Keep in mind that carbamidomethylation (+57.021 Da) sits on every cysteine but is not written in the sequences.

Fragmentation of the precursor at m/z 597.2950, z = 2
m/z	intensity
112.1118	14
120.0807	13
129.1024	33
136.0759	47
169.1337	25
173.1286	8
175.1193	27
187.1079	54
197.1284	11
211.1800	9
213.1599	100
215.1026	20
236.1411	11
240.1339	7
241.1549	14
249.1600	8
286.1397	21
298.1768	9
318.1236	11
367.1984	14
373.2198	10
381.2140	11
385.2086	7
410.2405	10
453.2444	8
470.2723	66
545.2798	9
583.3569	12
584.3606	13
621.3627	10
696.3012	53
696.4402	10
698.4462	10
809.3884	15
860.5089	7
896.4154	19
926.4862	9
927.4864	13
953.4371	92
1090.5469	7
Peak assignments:
175.12	y1+
213.16	a2+
241.15	b2+
298.18	b3+
318.12	y2-NH3+
367.20	b4-H2O+
385.21	b4+
696.30	y5+
809.39	y6+
896.42	y7+
953.44	y8+
Assignment: (+26)-TLGSIVMMCR - more likely than not

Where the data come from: The protease here was trypsin. Which instrument? Q Exactive.